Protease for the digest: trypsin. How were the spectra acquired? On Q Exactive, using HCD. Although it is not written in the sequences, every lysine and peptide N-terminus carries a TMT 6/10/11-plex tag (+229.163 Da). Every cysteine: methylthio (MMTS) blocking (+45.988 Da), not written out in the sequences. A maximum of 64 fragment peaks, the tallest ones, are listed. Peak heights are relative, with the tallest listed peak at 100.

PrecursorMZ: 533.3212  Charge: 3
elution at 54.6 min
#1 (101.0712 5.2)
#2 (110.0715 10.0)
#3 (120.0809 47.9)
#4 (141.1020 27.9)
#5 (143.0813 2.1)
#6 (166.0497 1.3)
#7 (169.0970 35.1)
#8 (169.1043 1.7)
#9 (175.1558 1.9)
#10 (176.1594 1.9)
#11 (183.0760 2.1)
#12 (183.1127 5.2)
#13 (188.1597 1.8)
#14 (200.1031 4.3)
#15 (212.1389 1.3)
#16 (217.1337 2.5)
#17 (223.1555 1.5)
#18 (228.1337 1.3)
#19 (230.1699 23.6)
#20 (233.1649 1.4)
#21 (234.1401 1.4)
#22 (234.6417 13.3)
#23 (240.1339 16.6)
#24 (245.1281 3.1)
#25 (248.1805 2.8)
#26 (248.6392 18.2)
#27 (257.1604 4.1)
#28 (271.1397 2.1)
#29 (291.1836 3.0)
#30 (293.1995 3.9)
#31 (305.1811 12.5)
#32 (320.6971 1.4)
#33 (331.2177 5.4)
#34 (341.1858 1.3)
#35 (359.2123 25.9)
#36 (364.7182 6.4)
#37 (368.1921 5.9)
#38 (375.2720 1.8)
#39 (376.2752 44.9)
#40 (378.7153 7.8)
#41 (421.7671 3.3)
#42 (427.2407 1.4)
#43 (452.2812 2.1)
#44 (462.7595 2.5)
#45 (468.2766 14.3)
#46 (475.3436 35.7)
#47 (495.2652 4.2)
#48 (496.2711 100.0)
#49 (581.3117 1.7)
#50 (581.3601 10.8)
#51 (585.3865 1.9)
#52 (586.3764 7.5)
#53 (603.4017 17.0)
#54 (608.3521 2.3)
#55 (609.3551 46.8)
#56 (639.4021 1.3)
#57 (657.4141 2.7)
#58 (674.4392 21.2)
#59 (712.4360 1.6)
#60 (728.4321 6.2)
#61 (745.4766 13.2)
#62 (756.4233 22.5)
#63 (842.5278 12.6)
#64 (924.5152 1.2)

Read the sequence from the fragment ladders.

With m/z 533.3212 and charge 3+, the precursor has a neutral mass of 1596.942 Da.

For the y series, read from the C-terminus and start from water plus a proton (19.018):
y1 376.2752: +357.2574 = K(+229.16)
y2 475.3436: +99.0684 = V
y3 603.4017: +128.0581 = Q
y4 674.4392: +71.0375 = A
y5 745.4766: +71.0374 = A
y6 842.5278: +97.0512 = P
Delta mass, final y ion to intact peptide (MH+): 755.42 = an unresolved gap

b fragments, read from the N-terminus, starting with one proton (1.007):
b1 359.2123: +358.2050 = E with the terminal +229.16
b2 496.2711: +137.0588 = H
b3 609.3551: +113.0840 = L/I
b4 756.4233: +147.0682 = F
b6 924.5152: +168.0919 = a gap that may be A + P (this step gives no order)

The match is the peptide EHLFPAAQVK. Its calculated mass is 1596.939 Da. These steps cannot tell L from I.

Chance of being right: 0.99
Ions assigned:
- y1, 376.2752
- y2, 475.3436
- y3, 603.4017
- y4, 674.4392
- y5, 745.4766
- y6, 842.5278
- y6++, 421.7671
- b1, 359.2123
- b2, 496.2711
- b2++, 248.6392
- b3, 609.3551
- b3++, 305.1811
- b4, 756.4233
- b4++, 378.7153
- b5++, 427.2407
- b6, 924.5152
- b6++, 462.7595
- y3-NH3, 586.3764
- y4-NH3, 657.4141
- a1, 331.2177
- a2, 468.2766
- a3, 581.3601
- a4, 728.4321
- int PA-CO, 141.1020
- int AA, 143.0813
- int PA, 169.0970
- int AQ, 200.1031
- int FP-CO, 217.1337
- int QV, 228.1337
- int PAA, 240.1339
- int FP, 245.1281
- int AAQ, 271.1397
- int PAAQ, 368.1921
- imm. Q, 101.0712
- imm. H, 110.0715
- imm. F, 120.0809
- tag ion, 230.1699